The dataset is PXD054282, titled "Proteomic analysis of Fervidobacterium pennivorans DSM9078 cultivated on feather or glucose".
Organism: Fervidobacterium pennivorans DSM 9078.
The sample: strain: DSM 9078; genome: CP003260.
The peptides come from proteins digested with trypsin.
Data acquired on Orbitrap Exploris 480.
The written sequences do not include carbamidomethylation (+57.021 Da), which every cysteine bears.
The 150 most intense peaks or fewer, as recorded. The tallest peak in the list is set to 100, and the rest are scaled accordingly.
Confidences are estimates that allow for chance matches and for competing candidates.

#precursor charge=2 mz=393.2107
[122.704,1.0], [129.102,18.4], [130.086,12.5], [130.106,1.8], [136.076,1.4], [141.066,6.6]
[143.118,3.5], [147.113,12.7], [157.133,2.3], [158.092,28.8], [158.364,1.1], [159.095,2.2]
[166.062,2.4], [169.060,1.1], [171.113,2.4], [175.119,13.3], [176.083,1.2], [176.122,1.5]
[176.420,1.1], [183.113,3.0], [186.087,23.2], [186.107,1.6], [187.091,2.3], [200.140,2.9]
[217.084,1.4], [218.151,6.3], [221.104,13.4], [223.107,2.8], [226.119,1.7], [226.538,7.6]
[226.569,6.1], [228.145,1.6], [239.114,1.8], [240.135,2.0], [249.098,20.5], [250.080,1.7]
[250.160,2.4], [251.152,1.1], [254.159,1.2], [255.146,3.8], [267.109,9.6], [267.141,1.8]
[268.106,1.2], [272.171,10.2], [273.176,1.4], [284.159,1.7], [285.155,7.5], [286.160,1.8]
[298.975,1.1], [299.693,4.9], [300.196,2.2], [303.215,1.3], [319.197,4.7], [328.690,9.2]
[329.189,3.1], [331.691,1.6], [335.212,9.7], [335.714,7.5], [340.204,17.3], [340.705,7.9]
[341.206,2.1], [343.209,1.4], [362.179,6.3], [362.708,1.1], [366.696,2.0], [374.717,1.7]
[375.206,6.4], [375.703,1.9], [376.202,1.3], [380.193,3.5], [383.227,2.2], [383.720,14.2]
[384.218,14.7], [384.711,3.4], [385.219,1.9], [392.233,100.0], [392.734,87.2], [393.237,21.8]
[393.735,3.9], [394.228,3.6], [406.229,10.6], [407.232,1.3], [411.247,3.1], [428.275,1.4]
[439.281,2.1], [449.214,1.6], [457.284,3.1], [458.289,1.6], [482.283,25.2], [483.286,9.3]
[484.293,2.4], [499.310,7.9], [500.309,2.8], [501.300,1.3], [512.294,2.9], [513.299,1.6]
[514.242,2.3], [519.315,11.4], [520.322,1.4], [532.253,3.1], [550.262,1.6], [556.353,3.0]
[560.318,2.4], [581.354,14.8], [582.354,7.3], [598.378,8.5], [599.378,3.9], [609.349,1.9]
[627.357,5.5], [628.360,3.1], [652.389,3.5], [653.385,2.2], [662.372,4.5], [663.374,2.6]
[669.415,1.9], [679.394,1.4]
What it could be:
- EHLSTAK | 99%
Modified residues: none
Calculated mass: 784.4079 Da
Error: -1.4 ppm
Intensity explained: 18%
Bonds covered: 6 of 6
Protein: Hydrogenase, Fe-only (Ferpe_0292, H9UA90)
Taxon: Fervidobacterium pennivorans
Precursor neutral mass: 784.407 Da
Stretches of unproven order: none
Assigned peaks:
y(1) 147.113
y(2) 218.151
y(3) 319.197
y(4) 406.229
y(5) 519.315
y(6)++ 328.690
b(2) 267.109
b(3) 380.193
y(1)-H2O 129.102
y(1)-NH3 130.086
y(2)-H2O 200.140
y(5)-H2O 501.300
b(2)-H2O 249.098
b(3)-H2O 362.179
b(4)-H2O 449.214
b(5)-H2O 550.262
a(2) 239.114
y(1)-H2O 13C 130.106
y(6)++ 13C 329.189
y(4) 13C 407.232
y(5) 13C 520.322
Looks chimeric with: NAVARPR, 2+, precursor 392.23. Ions: y(1) 175.119, b(2) 186.087, y(2) 272.171, b(3) 285.155, y(3) 428.275, y(4) 499.310, b(5) 512.294, y(5) 598.378, b(6) 609.349, y(6) 669.415